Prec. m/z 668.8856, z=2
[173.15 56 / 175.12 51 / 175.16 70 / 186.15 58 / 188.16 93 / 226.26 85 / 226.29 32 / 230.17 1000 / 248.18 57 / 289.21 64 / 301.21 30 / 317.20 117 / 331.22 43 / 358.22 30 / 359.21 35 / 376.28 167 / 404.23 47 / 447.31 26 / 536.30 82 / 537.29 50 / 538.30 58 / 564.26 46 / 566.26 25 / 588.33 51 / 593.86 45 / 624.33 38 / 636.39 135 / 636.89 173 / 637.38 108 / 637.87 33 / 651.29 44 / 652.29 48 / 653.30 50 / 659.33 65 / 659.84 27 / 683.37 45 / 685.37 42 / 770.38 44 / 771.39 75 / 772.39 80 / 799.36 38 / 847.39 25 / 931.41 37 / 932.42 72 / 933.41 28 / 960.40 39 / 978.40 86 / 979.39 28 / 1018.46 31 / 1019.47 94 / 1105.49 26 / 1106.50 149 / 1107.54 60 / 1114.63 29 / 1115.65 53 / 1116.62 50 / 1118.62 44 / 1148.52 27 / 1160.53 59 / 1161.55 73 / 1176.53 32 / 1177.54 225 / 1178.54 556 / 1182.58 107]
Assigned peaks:
cleaved tag	230.17
y1	376.28
y5++	404.23
b1	331.22
Candidate: (+229.16)-TQAC(+57.02)LASK(+229.16)
Posterior probability: 60%
Observed mass: 1335.757 Da

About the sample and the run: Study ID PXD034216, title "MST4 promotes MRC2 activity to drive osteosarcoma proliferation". Source species: Homo sapiens. Conditions of this sample: strain: SaOS-2; material: osteosarcoma cells; tmt mix: MST4 overexpression and empty vector control, three replicates each. The digestion used trypsin. Mass spectrometer: Orbitrap Fusion. Fragmentation method: HCD.